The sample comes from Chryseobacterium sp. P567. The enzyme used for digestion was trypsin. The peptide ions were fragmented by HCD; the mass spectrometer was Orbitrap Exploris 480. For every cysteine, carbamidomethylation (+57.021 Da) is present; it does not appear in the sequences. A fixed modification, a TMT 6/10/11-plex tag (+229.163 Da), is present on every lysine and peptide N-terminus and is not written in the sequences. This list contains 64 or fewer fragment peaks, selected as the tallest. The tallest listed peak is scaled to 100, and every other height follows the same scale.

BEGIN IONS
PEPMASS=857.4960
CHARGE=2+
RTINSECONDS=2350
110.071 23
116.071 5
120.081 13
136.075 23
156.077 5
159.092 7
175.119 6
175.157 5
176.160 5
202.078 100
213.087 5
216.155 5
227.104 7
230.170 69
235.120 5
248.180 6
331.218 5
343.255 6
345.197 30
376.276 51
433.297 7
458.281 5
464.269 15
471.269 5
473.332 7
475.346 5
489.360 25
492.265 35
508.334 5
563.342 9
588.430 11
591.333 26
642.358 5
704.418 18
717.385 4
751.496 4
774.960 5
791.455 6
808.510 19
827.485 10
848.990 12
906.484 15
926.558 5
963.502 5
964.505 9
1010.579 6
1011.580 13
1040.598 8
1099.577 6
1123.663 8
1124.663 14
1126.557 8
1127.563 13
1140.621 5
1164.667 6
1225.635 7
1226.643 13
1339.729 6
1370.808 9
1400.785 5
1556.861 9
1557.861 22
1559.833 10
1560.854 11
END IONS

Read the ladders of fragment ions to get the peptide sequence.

The precursor ion (m/z 857.4960, charge 2+) has a neutral mass of 1712.977 Da.

For the y series, read from the C-terminus and start from water plus a proton (19.018):
y1 376.276: +357.258 = K(+229.16)
y2 489.360: +113.084 = L/I
y3 588.430: +99.070 = V
y4 751.496: +163.066 = Y
y5 808.510: +57.014 = G
y7 1010.579: +202.069 = a gap that fits A + M, or D + S (order open)
y8 1123.663: +113.084 = L/I
Remainder from the last y ion to MH+: 590.32 = an unassigned stretch

Reading the b ions from the N-terminus, with a proton (1.007) as the start:
b1 345.197: +344.190 = D with the terminal +229.16
b2 492.265: +147.068 = F
b3 591.333: +99.068 = V
b4 704.418: +113.085 = L/I
b5 791.455: +87.037 = S
b6 906.484: +115.029 = D
b7 963.502: +57.018 = G
b8 1126.557: +163.055 = Y
b9 1225.635: +99.078 = V
From the last b ion to the whole peptide (MH+, less water): 470.34 = a gap that fits K(+229.16) + L/I (order open)

Peptide: DFVLSDGYVLK | calculated mass: 1712.975 Da. The mass differences alone cannot distinguish L from I.

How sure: very strong, 99%
What each peak is: 120.081 = F immonium, 136.075 = Y immonium, 230.170 = intact tag, 345.197 = b1, 376.276 = y1, 464.269 = a2, 489.360 = y2, 492.265 = b2, 563.342 = a3, 588.430 = y3, 591.333 = b3, 704.418 = b4, 751.496 = y4, 791.455 = b5, 808.510 = y5, 848.990 = precursor-NH3++, 906.484 = b6, 963.502 = b7, 1010.579 = y7, 1123.663 = y8, 1126.557 = b8, 1225.635 = b9